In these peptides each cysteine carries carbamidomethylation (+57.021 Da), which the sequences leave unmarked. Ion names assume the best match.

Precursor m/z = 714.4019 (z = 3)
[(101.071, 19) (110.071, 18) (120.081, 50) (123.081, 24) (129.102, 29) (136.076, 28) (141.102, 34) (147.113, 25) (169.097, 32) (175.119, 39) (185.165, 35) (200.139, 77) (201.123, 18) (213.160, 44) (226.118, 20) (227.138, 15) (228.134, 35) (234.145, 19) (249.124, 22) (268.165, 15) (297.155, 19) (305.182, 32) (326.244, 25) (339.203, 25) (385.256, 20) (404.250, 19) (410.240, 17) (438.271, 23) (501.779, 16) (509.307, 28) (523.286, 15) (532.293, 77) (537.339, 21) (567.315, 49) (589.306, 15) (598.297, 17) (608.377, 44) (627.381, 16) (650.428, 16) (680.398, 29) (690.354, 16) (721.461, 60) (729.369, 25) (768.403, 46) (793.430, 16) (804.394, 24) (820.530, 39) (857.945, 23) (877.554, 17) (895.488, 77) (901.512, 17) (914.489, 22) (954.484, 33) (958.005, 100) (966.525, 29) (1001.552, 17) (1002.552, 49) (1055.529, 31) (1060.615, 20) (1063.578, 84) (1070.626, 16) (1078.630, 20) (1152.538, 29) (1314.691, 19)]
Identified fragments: 1063.578 is y10; 895.488 is y8; 532.293 is y10 2+; 721.461 is b8; 567.315 is y5; 213.160 is internal-VL; 608.377 is b7; 820.530 is b9; 185.165 is internal-VL-CO; 141.102 is a2; 305.182 is y3; 169.097 is b2; 966.525 is y9; 129.102 is y1-H2O; 680.398 is y6; 136.076 is immonium Y; 509.307 is b6; 147.113 is y1; 339.203 is b4; 438.271 is internal-PGLAV; 537.339 is internal-PGLAVV; 226.118 is b3; 1078.630 is b12; 1060.615 is b12-H2O; 101.071 is immonium Q; 404.250 is y4; 234.145 is y2; 410.240 is b5; 877.554 is b10; 268.165 is internal-PGL; 523.286 is y10-H2O 2+
Peptide call: APGLAVVLVGSNPASQIYVASK [0.99]
PTMs: none | Elemental formula: C97H161N25O29 | Error: -2.5 ppm | Cleavages seen: 18 of 21 | Residues whose order the peaks leave open: A1-P2, S11-N12, S15-Q16

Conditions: Proteolytic enzyme: trypsin. How were the spectra acquired? On Orbitrap Exploris 480, using HCD.